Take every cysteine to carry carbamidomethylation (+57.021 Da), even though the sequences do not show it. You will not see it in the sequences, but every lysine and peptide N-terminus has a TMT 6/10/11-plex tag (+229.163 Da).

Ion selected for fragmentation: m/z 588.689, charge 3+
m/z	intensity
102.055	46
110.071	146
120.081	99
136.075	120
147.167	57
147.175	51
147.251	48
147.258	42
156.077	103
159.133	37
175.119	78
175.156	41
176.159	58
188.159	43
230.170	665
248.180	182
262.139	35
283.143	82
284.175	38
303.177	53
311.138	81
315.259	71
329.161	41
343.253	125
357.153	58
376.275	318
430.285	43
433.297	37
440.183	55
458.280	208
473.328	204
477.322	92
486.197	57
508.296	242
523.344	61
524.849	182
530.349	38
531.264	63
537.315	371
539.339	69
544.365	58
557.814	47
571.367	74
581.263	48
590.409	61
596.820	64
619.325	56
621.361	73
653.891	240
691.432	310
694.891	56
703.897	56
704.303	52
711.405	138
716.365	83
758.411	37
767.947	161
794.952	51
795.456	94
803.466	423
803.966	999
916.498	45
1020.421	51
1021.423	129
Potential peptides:
1) IDEEKPAFK | 99%
Modified residues: only the fixed ones; Chemical formula: C73[13C]12H137N14[15N]3O22; Calculated mass: 1763.0438 Da; Intensity explained: 39%; Protein match: Branched-chain amino acid ABC transporter substrate-binding protein (DQK91_04950, A0A6P1ZNW6); Position in protein: 278-286; Peptide ends: one end was not made by the enzyme; Residues the ladder does not order: P6-A7
Ions assigned:
376.275	y(1)
523.344	y(2)
691.432	y(4)
524.849	y(5)^2
653.891	y(7)^2
711.405	y(8)^2
343.253	b(1)
458.280	b(2)
716.365	b(4)
537.315	b(5)^2
621.361	b(7)^2
694.891	b(8)^2
315.259	a(1)
430.285	a(2)
102.055	Imm-E
120.081	Imm-F
230.170	tag ion

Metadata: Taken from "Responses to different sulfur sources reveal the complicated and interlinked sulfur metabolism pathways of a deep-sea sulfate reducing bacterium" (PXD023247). Sample organism: Oceanidesulfovibrio marinus. The sample: run type: fraction series; strain: CS1; material: cells. Digestion enzyme: trypsin. Which instrument and fragmentation? Q Exactive Plus and HCD.